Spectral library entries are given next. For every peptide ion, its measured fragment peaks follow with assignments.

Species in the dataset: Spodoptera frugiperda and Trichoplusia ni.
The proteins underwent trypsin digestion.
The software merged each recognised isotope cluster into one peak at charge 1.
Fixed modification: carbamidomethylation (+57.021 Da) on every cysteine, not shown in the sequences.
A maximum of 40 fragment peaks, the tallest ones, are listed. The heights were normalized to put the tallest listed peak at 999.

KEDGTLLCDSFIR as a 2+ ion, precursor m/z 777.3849
1675.755: 161
1553.759: 725 prec
1535.746: 167
1425.667: 473 y12
1407.657: 117 y12-H2O
1296.626: 632 y11
1278.614: 76 y11-H2O
1181.599: 550 y10
1124.581: 154 y9
1084.458: 55
1023.530: 384 y8
910.447: 529 y7
837.399: 66
797.360: 437 y6
674.336: 59
644.322: 60 b6
637.332: 116 y5
626.311: 72 b6-H2O
522.304: 625 y4
513.232: 66 b5-H2O
444.282: 473
373.172: 168 b3
356.144: 58 b3-NH3
272.173: 65
258.145: 122 b2
241.118: 67 b2-NH3
240.134: 270 b2-H2O
213.123: 70
199.108: 151
175.119: 415 y1
171.113: 128
166.087: 92
147.113: 137
136.076: 144
133.043: 173 imm. C(cam)
130.086: 73
130.065: 94
129.102: 999
120.081: 123 imm. F
110.072: 119
Posterior probability: 99%

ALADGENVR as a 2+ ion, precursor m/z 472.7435
883.428: 10
873.443: 16 y8
760.358: 684 y7
743.337: 31 y7-NH3
742.347: 25 y7-H2O
689.321: 315 y6
681.330: 16
672.296: 21 y6-NH3
671.311: 15
586.245: 12
574.294: 519 y5
557.269: 15 y5-NH3
517.273: 21 y4
416.141: 12 int(DGEN)
400.182: 10 int(GENV)
388.230: 93 y3
371.203: 36 y3-NH3
302.097: 11 int(DGE)
301.114: 21 int(GEN)
274.187: 29 y2
257.161: 21 y2-NH3
256.166: 18 b3
244.166: 14
244.093: 15 int(EN)
214.119: 17 int(NV)
211.144: 11
187.071: 44 int(AD)
185.129: 415 b2
183.149: 11
175.119: 129 y1
173.129: 55
159.077: 28 int(AD-CO)
158.093: 17 y1-NH3
157.134: 999 a2
147.113: 15
141.066: 33
130.086: 11
129.102: 31
120.081: 35
110.072: 28
Posterior probability: 99%

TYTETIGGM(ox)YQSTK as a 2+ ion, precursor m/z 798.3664
1331.618: 65 y12
1267.616: 131 y12-CH4SO
1166.570: 75 y11-CH4SO
1101.524: 147 y10
1037.527: 180 y10-CH4SO
1000.477: 172 y9
936.479: 187 y9-CH4SO
887.392: 532 y8
830.371: 112 y7
823.394: 550 y8-CH4SO
766.373: 118 y7-CH4SO
626.316: 126 y5
578.247: 80 b5-H2O
560.235: 91
477.199: 87 b4-H2O
473.308: 68
463.252: 88 y4
439.218: 85
366.166: 116 b3
360.226: 118
348.156: 175 b3-H2O
335.192: 199 y3
332.146: 138 int(TET)
327.203: 85
314.135: 242 int(TET-H2O)
265.118: 420 b2
263.106: 346
262.086: 57 int(GGM(ox))
248.161: 57 y2
247.144: 98
247.108: 61 b2-H2O
237.123: 999 a2
231.098: 220 int(TE)
214.119: 68
213.087: 85 int(TE-H2O)
203.103: 110 int(TE-CO)
187.144: 85
147.113: 133 y1
136.076: 231 imm. Y
129.102: 83 y1-H2O
Posterior probability: 99%

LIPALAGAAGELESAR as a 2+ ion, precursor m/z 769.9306
1312.685: 386 y14
1215.633: 159 y13
1144.596: 340 y12
1031.511: 788 y11
960.474: 939 y10
903.453: 207 y9
832.415: 389 y8
761.378: 362 y7
704.356: 50 y6
575.315: 131 y5
552.316: 45
481.279: 85 int(PALAGA)
466.303: 59
462.229: 49 y4
453.282: 61
410.240: 62 int(PALAG)
395.265: 93 b4
382.245: 49
368.194: 48
367.269: 42 a4
353.218: 238 int(PALA)
339.201: 41
333.188: 146 y3
325.224: 110
313.187: 34 int(ALAG)
297.155: 57
282.181: 702 int(IPA)
254.186: 44
242.150: 39 int(LAG)
240.134: 60
227.175: 94 b2
199.180: 292 a2
186.123: 56
185.128: 56 int(AL)
175.119: 140 y1
169.097: 999 int(PA)
157.133: 54 int(AL-CO)
141.102: 358 int(PA-CO)
136.076: 75
120.081: 56
Posterior probability: 99%